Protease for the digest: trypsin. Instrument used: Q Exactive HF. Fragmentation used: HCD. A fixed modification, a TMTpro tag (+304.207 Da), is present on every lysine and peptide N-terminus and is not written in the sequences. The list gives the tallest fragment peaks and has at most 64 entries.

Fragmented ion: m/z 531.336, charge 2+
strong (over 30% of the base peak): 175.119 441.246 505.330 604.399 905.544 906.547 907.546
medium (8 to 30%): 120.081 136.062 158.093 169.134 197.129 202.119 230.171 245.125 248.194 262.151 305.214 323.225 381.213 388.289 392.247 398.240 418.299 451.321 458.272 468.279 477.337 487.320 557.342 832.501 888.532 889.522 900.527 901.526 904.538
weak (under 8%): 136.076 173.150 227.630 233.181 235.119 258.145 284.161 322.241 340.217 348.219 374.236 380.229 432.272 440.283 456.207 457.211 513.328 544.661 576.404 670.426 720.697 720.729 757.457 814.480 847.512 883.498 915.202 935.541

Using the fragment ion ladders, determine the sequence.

Precursor at m/z 531.336 and 2+, hence neutral mass 1060.657 Da.

y ions read from the C-terminal end; the starting point is water plus a proton (19.018):
y1 175.119: +156.101 = R
y2 262.151: +87.032 = S
y4 458.272: +196.121 = possibly P + V
y5 557.342: +99.070 = V
y6 670.426: +113.084 = L/I
Subtracting the last y ion from MH+: 391.24 = S with the terminal +304.21

b series, N-terminal end first, starting from the mass of a proton (1.007):
b1 392.247: +391.240 = S with the terminal +304.21
b2 505.330: +113.083 = L/I
b3 604.399: +99.069 = V

Reading, N- to C-terminus: SLV<196.121>SR (unresolved stretches are given as masses). Mass does not tell L from I, so L stands for either.

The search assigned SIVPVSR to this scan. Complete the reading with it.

PV weighs 196.121, for the gap of 196.121.
Its calculated mass is 1060.657 Da, and the precursor gives 1060.657.

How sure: almost certain
Ions assigned: 175.119 (y1+), 604.399 (b3+), 505.330 (b2+), 441.246 (y4-NH3+), 392.247 (b1+), 458.272 (y4+), 305.214 (cleaved tag), 245.125 (y2-NH3+), 158.093 (y1-NH3+), 557.342 (y5+), 262.151 (y2+), 477.337 (a2+), 487.320 (b2-H2O+), 284.161 (int. PVS), 576.404 (a3+), 670.426 (y6+)